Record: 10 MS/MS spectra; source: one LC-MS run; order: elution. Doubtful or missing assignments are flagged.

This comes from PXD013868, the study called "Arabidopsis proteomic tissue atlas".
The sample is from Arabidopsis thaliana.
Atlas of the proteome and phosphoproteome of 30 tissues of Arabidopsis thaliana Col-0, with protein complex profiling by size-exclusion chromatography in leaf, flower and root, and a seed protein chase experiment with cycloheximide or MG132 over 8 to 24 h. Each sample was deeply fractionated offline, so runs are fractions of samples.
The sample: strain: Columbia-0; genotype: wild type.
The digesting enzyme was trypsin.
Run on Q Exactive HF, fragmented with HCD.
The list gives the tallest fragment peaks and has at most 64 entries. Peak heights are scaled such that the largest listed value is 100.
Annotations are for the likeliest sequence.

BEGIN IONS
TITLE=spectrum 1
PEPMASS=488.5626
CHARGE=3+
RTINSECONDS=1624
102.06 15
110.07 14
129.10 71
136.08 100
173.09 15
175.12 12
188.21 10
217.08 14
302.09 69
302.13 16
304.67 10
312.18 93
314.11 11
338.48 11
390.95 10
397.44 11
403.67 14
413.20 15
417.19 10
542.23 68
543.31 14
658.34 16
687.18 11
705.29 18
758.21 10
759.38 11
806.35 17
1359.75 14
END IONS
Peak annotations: 102.06 is imm. E | 110.07 is imm. H | 136.08 is imm. Y | 173.09 is internal TA | 175.12 is y1 | 217.08 is internal DT | 312.18 is y2 | 403.67 is y6++ | 413.20 is b4-NH3 | 542.23 is y4 | 543.31 is b5 | 658.34 is b6 | 705.29 is y5 | 759.38 is b7 | 806.35 is y6
Best candidate: KTAEIDTYDDHR, very strong, 99%
Molecular formula: C61H94N18O24
Precursor error: -2.0 ppm
Bond coverage: 6 of 11

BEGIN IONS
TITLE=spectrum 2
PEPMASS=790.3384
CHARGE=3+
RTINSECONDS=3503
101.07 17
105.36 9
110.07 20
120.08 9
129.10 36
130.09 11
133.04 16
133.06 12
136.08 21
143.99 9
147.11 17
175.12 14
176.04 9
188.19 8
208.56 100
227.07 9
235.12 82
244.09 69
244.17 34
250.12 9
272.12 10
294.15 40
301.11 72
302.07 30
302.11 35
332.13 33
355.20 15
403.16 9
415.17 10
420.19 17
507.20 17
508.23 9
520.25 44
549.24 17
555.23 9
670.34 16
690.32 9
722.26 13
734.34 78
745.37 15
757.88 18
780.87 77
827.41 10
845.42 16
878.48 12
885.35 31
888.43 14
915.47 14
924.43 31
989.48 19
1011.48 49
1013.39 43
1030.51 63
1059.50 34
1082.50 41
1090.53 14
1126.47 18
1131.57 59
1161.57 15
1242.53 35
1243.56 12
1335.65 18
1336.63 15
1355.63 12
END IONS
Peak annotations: 101.07 is imm. Q | 110.07 is imm. H | 120.08 is imm. F | 129.10 is y1-H2O | 130.09 is y1-NH3 | 133.04 is imm. C(cam) | 136.08 is imm. Y | 147.11 is y1 | 250.12 is a2 | 301.11 is internal NDA | 415.17 is b3 | 507.20 is b7++ | 555.23 is b8-NH3++ | 722.26 is b5 | 885.35 is b6 | 924.43 is y8 | 1011.48 is y9 | 1013.39 is b7 | 1082.50 is y10 | 1126.47 is b8 | 1242.53 is y11 | 1355.63 is y12
Best candidate: NYHC(cam)FYQLC(cam)ASGNDAEKYK picked at isotope +1, very strong, 99%
Molecular formula: C103H146N28O33S2
Bond coverage: 9 of 18

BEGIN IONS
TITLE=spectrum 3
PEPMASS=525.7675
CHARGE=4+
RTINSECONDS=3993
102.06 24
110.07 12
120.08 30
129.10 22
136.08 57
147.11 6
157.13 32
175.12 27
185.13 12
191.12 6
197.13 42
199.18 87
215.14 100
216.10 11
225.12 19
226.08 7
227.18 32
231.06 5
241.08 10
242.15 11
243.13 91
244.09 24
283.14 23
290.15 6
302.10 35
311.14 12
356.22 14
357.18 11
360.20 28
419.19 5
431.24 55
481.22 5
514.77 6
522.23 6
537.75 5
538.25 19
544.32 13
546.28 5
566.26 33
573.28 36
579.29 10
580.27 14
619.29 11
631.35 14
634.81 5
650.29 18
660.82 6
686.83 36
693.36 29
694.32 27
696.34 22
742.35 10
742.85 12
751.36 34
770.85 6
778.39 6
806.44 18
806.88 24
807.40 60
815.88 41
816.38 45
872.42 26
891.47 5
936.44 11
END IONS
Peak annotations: 102.06 is imm. E | 110.07 is imm. H | 175.12 is y1 | 199.18 is a2 | 227.18 is b2 | 356.22 is b3 | 514.77 is y8++ | 522.23 is y4 | 579.29 is y9++ | 634.81 is y10-NH3++ | 650.29 is y5 | 686.83 is y11++ | 742.35 is y12-H2O++ | 742.85 is y12-NH3++ | 751.36 is y12++ | 778.39 is y6 | 806.88 is y13-H2O++ | 815.88 is y13++ | 816.38 is y13++ isotope | 872.42 is y14++ | 891.47 is y7
Best candidate: ILELEESQEHLKQEMSR picked at isotope +1, very strong, 99%
Molecular formula: C88H147N25O32S
Bond coverage: 12 of 16
Protein: non-specific serine/threonine protein kinase (At3g06620, Q9C902)
Residues: 13-29

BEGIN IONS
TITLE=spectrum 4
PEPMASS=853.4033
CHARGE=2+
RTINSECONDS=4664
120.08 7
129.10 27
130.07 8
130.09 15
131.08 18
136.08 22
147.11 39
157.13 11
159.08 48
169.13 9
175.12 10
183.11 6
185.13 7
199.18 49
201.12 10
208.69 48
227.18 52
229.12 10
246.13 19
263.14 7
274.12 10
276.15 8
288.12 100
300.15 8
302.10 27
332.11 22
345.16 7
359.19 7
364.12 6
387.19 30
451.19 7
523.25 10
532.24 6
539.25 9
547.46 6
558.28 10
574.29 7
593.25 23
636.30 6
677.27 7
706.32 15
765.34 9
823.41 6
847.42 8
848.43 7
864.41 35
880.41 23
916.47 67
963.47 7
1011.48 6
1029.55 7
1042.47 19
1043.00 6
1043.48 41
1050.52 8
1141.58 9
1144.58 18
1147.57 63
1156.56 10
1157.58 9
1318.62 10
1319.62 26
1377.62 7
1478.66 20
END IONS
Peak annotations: 129.10 is y1-H2O | 130.09 is y1-NH3 | 131.08 is a2 | 136.08 is imm. Y | 147.11 is y1 | 159.08 is b2 | 288.12 is b3 | 300.15 is internal AEV | 359.19 is a4 | 387.19 is b4 | 532.24 is b5-H2O | 539.25 is y4 | 880.41 is y8 | 1043.48 is y9 | 1156.56 is y10 | 1319.62 is y11
Best candidate: SAEVYLYGGQVSSW(diox)K, strong, 85%
Molecular formula: C77H112N18O26
Precursor error: -4.4 ppm
Bond coverage: 8 of 14

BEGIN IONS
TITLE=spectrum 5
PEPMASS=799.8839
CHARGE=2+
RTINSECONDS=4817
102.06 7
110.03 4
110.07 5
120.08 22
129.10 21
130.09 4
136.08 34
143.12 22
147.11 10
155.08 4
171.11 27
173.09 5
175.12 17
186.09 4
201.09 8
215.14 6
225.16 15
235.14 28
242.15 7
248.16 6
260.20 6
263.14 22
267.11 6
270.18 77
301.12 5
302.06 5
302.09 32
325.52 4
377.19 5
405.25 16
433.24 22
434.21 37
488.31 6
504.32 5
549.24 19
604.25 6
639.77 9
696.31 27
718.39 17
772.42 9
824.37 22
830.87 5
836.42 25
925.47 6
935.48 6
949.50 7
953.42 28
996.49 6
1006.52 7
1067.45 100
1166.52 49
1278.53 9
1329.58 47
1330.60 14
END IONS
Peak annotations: 102.06 is imm. E | 120.08 is imm. F | 136.08 is imm. Y | 143.12 is a2 | 171.11 is b2 | 175.12 is y1 | 235.14 is internal VY-CO | 263.14 is internal VY | 270.18 is b3 | 405.25 is a4 | 433.24 is b4 | 434.21 is y3 | 549.24 is y4 | 696.31 is y5 | 824.37 is y6 | 953.42 is y7 | 1067.45 is y8 | 1166.52 is y9 | 1329.58 is y10
Best candidate: GLVYVNEQFDGW(ox)R, moderate, 75%

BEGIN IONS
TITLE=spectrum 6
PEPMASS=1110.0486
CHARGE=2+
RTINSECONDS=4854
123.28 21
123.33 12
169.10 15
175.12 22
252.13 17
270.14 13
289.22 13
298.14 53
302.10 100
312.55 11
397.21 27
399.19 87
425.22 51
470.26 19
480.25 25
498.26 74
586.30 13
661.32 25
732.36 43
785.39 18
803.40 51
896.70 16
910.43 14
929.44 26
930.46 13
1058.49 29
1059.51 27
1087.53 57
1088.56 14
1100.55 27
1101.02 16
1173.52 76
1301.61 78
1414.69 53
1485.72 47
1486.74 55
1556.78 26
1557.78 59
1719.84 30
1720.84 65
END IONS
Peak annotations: 169.10 is internal PA | 175.12 is y1 | 252.13 is b3-H2O | 270.14 is b3 | 298.14 is internal PAE | 397.21 is internal PAEV | 399.19 is b4 | 425.22 is y3 | 470.26 is a5 | 480.25 is b5-H2O | 498.26 is b5 | 661.32 is b6 | 732.36 is b7 | 785.39 is b8-H2O | 803.40 is b8 | 929.44 is y7 | 1058.49 is y8 | 1173.52 is y9 | 1301.61 is y10 | 1414.69 is y11 | 1485.72 is y12 | 1486.74 is y12 isotope | 1556.78 is y13 | 1557.78 is y13 isotope | 1719.84 is y14 | 1720.84 is y14 isotope
Best candidate: TPAEVYAALKDENYNISYR picked at isotope +2, very strong, 99%
Molecular formula: C99H149N25O33
Bond coverage: 12 of 18

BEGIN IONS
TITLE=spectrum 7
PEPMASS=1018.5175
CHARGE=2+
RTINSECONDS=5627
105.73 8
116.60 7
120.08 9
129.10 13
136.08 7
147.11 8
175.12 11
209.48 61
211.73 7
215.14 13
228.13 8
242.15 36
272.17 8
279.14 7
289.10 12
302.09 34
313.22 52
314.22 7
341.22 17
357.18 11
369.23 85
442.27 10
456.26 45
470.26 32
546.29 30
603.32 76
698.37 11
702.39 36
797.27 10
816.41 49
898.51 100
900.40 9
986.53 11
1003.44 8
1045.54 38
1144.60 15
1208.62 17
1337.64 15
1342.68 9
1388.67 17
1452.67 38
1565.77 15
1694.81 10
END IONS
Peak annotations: 120.08 is imm. F | 136.08 is imm. Y | 175.12 is y1 | 228.13 is internal AGV | 242.15 is b3 | 272.17 is y2 | 313.22 is a4 | 341.22 is b4 | 357.18 is internal AGVE | 369.23 is y3 | 442.27 is a5 | 456.26 is y4 | 470.26 is b5 | 603.32 is y5 | 698.37 is b7 | 702.39 is y6 | 898.51 is y8 | 1045.54 is y9 | 1208.62 is y10 | 1337.64 is y11 | 1452.67 is y12 | 1565.77 is y13 | 1694.81 is y14
Best candidate: LAGVEIDEYM(ox)PVVFSPPR picked at isotope +1, very strong, 99%
Molecular formula: C93H143N21O28S
Bond coverage: 14 of 17

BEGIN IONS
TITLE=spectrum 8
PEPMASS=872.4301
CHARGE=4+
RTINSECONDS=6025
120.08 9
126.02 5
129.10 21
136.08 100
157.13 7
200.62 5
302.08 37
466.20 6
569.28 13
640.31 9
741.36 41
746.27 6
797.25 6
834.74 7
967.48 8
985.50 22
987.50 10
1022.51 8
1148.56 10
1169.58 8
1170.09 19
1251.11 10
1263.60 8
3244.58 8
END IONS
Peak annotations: 129.10 is y1-H2O | 136.08 is imm. Y | 569.28 is y4 | 640.31 is y5 | 741.36 is y6 | 967.48 is y8-H2O | 985.50 is y8 | 987.50 is b18++ | 1022.51 is b19-NH3++ | 1148.56 is y9 | 1169.58 is b21++ | 1170.09 is b21++ isotope | 1251.11 is b22++ | 1263.60 is b11
Best candidate: VKELMEEMSSVGLKPDTVSYNYLMTAYC(cam)VK picked at isotope +1, weak, 60%

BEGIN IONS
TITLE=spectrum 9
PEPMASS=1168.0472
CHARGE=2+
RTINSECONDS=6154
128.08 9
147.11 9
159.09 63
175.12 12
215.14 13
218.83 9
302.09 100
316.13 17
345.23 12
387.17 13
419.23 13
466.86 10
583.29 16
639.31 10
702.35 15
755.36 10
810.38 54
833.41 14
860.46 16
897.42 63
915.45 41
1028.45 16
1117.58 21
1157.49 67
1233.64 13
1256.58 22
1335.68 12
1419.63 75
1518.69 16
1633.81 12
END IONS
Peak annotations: 147.11 is y1 | 159.09 is imm. W | 215.14 is b2 | 316.13 is internal WE | 387.17 is internal WEA | 419.23 is y4 | 583.29 is b5-H2O | 702.35 is b6 | 810.38 is y7 | 833.41 is y8-CH4SO | 897.42 is y8 | 915.45 is b8 | 1028.45 is y9 | 1157.49 is y10 | 1256.58 is y11 | 1419.63 is y12 | 1518.69 is y13
Best candidate: TLWEATNVYVEMSPFM(ox)SANK picked at isotope +1, very strong, 98%
Molecular formula: C104H156N24O33S2
Bond coverage: 11 of 19

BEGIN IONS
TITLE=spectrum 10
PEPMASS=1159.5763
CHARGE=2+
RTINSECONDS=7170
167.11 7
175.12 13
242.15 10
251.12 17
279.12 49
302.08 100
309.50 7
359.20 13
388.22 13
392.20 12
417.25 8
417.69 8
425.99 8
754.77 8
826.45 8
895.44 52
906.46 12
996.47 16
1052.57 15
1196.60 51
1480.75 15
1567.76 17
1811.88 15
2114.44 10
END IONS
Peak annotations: 175.12 is y1 | 251.12 is a2 | 279.12 is b2 | 359.20 is y3 | 392.20 is b3 | 895.44 is y7 | 906.46 is y16++ | 996.47 is y8 | 1196.60 is y10 | 1480.75 is y13 | 1567.76 is y14 | 1811.88 is b16
Best candidate: MFLNPFSGNISLTPEYFSPR picked at isotope +1, very strong, 98%
Molecular formula: C108H157N25O30S
Bond coverage: 11 of 19